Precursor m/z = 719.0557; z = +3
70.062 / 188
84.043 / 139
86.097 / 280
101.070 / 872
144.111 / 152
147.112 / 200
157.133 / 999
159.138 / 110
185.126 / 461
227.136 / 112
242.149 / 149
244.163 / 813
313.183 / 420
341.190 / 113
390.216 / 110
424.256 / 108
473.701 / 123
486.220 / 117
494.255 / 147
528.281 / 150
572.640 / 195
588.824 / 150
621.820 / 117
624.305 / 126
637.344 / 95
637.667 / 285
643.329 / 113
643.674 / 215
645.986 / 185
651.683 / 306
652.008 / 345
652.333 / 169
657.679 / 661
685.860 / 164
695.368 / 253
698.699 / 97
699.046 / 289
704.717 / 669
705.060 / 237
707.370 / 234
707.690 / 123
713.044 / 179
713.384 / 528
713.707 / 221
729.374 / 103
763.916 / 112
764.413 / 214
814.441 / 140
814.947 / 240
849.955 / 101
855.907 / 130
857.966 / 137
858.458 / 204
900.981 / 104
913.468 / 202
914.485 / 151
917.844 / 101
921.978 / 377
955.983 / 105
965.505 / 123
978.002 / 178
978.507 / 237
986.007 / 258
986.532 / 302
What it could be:
* ALQQSTLK(carb)AWAGKEENIPK (0.90)
Theoretical neutral mass: 2154.1433 Da | Share of listed intensity explained: 50% | Bonds covered: 11 of 18 | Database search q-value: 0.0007 | Measured neutral mass: 2154.145 Da
What each peak is: 157.13 (a(2)) | 101.07 (immonium Q) | 244.16 (y(2)) | 657.68 (y(17)^3+) | 185.13 (b(2)) | 313.18 (b(3)) | 921.98 (y(16)^2+) | 86.10 (immonium L/I) | 986.01 (y(17)^2+) | 695.37 (y(18)^3+) | 814.95 (y(14)^2+ 13C) | 707.37 (y(12)^2+) | 913.47 (y(16)-NH3^2+) | 147.11 (y(1)) | 70.06 (immonium P) | 713.04 (precursor-H2O^3+) | 914.49 (y(8)) | 242.15 (int. LQ) | 814.44 (y(14)^2+) | 84.04 (immonium E-H2O) | 621.82 (y(11)^2+) | 227.14 (y(2)-NH3) | 763.92 (y(13)^2+) | 729.37 (y(6))

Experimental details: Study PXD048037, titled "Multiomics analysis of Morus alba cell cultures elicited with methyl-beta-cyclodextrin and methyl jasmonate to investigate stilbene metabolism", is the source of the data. The material is from Morus alba. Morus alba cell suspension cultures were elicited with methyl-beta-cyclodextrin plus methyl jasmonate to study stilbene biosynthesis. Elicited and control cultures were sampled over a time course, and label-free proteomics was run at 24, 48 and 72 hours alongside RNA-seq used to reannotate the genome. Conditions of this sample: material: suspension culture cells; extract: total protein, phenol extraction, tryptic digest. The digest was prepared with trypsin. Acquisition details: instrument 6550 iFunnel Q-TOF LC/MS, fragmentation CID.